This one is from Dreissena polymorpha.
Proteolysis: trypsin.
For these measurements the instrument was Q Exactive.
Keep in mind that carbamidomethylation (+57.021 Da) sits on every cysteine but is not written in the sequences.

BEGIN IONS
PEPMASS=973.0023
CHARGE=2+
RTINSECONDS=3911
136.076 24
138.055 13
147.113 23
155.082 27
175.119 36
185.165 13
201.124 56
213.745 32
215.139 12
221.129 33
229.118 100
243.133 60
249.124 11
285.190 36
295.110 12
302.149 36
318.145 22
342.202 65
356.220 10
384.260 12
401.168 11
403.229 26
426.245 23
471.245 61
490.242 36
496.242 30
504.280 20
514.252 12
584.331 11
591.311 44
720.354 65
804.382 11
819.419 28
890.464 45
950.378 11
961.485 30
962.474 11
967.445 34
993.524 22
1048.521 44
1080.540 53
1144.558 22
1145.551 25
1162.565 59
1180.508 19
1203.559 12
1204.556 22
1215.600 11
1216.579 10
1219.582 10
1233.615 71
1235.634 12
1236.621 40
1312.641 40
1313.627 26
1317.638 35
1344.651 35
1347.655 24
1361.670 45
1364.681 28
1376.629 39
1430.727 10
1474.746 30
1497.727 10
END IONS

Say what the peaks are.
y1 147.113, y4 403.229, y5 504.280, y6 591.311, y7 720.354, y8 819.419, y9 890.464, y10 961.485, y11 1048.521, y12 1162.565, y13 1233.615, y14 1361.670, y15 1474.746, b2 229.118, b3 342.202, b4 471.245, b5 584.331, y12-H2O 1144.558, y12-NH3 1145.551, y13-H2O 1215.600, y13-NH3 1216.579, y14-NH3 1344.651, a2 201.124, internal-LE-CO 215.139, internal-LE 243.133, internal-LLE 356.220

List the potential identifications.
DLLELQANSAAVESTGQAK, probability 0.99

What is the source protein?
Major vault protein (DPMN_006626, A0A9D4MRT3), residues 691 to 709.

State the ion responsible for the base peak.
The ion at m/z 229.118 is b2, corresponding to the first 2 residues (DL), charge 1+.